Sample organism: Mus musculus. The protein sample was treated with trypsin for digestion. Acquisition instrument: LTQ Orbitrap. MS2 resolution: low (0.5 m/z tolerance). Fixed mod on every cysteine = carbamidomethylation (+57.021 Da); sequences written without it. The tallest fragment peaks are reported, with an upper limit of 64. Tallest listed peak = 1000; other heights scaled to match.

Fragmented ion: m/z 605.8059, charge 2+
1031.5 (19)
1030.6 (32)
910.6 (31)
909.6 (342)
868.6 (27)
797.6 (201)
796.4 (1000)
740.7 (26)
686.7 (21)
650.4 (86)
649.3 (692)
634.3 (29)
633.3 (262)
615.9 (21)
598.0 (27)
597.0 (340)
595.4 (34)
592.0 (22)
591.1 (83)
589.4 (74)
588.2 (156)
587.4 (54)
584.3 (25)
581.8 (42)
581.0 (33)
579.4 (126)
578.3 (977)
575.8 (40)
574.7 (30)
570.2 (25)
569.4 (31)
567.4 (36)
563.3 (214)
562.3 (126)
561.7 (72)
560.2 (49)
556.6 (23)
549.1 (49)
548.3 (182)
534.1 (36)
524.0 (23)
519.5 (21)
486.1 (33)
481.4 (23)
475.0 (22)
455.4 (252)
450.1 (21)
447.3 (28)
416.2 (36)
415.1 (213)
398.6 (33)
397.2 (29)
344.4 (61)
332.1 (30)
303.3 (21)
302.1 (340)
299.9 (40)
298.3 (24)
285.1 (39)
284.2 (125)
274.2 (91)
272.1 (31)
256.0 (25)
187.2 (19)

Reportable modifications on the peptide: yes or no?
Yes, report a heavy SILAC label on R9.

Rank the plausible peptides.
DWLFAPHYR[Label:13C(6)], 99%

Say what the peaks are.
344.4 -> y2+, 481.4 -> y3+, 578.3 -> y4+, 649.3 -> y5+, 796.4 -> y6+, 909.6 -> y7+, 455.4 -> y7++, 548.3 -> y8++, 302.1 -> b2+, 415.1 -> b3+, 562.3 -> b4+, 633.3 -> b5+, 1030.6 -> b8+, 284.2 -> b2-H2O+, 397.2 -> b3-H2O+, 274.2 -> a2+, 597.0 -> precursor-H2O++, 416.2 -> b3+ iso1, 579.4 -> y4+ iso1, 634.3 -> b5+ iso1, 650.4 -> y5+ iso1, 910.6 -> y7+ iso1, 1031.5 -> b8+ iso1

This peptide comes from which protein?
26S proteasome non-ATPase regulatory subunit 6 (Psmd6, Q99JI4), residues 285 to 293.

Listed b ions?
b2, b3, b4, b5 and b8.

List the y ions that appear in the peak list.
y2, y3, y4, y5, y6, y7 and y8.

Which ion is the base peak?
It is y6+ at m/z 796.4: the last 6 residues (FAPHYR), charge 1+.